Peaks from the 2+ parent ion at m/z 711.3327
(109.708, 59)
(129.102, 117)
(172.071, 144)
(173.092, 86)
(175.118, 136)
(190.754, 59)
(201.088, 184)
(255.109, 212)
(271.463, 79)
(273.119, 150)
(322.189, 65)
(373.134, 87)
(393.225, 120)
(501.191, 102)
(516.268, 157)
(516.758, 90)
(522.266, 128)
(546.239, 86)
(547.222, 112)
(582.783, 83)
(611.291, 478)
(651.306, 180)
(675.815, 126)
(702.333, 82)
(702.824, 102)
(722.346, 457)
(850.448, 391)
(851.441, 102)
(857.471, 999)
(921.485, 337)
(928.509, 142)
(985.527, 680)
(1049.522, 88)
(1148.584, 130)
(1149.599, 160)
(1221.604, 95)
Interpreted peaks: 175.118 y1 | 322.189 y2 | 393.225 y3 | 522.266 y4 | 651.306 y5 | 722.346 y6 | 850.448 y7 | 921.485 y8 | 1049.522 y9 | 582.783 y10^2+ | 1221.604 y11 | 611.291 y11^2+ | 675.815 y12^2+ | 201.088 b2 | 373.134 b4 | 501.191 b5 | 516.268 y9-H2O^2+ | 516.758 y9-NH3^2+ | 173.092 a2 | 702.333 precursor-H2O^2+ | 702.824 precursor-NH3^2+
Call: AEGDQAKAEEAFR
Est. probability: 99%
Close rivals: nothing close
Modified residues: none
Elemental formula: C59H92N18O23
Monoisotopic mass: 1420.6583 Da
Mass error: -5.2 ppm
Bond coverage: 12 of 12
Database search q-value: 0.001
Peptide ends: one end was not made by the enzyme

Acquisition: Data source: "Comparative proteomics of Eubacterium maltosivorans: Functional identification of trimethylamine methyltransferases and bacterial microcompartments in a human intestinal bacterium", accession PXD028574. Species sampled: Eubacterium maltosivorans. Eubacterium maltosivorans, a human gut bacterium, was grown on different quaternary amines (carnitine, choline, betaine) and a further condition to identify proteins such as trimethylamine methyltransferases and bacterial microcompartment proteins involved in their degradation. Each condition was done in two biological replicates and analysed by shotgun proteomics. Sample details: material: cells; medium: basal medium with 2.5 g/L peptone and 2.5 g/L yeast extract; treatment: carnitine; dose: 20 mM; time: late exponential phase. Digested with trypsin. Measured on Orbitrap Exploris 480 (HCD).